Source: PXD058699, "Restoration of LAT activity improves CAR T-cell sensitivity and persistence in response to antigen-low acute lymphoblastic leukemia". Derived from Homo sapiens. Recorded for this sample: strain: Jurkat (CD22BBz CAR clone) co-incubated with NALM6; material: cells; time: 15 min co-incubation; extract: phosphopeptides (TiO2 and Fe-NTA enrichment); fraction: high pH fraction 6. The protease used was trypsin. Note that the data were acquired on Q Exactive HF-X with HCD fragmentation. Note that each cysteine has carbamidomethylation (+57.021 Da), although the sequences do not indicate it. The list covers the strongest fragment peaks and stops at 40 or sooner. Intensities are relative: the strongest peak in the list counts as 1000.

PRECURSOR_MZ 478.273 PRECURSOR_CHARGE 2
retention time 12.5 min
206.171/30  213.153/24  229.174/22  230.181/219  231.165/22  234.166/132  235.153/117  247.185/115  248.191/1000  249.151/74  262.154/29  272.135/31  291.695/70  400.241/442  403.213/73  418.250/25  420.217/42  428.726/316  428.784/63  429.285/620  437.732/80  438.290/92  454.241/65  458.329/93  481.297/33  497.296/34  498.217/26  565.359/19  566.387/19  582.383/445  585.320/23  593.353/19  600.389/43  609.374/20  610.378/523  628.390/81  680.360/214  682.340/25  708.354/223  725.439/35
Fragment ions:
- 248.191: y2 +PK(+4)
- 458.329: y4 +PL
- 234.166: b2 +R(+6)A
- 498.217: b4 +PS(ph)
- 708.354: b6 +PL
- 230.181: y2-H2O
- 231.165: y2-NH3
- 400.241: b4-H3PO4
- 497.296: b5-H3PO4
- 249.151: b5-H3PO4++
- 610.378: b6-H3PO4
- 206.171: a2
- 680.360: a6
- 429.285: parent-H3PO4++
Peptide candidates:
* R(+6)APS(ph)PLPK(+4) 99%
Modified residues: a heavy SILAC label on R1, phosphorylation on S4 and a SILAC label on K8 | Bonds covered: 3 of 7 | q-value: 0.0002 | Protein: Ubiquitin-associated domain-containing protein 1 (UBAC1, Q9BSL1) | Location: 95-102 | Protein's organism: Homo sapiens | Neutral mass: 954.531 Da | Order not shown by the fragments: R1-A2, P3-S4, P5-L6, P7-K8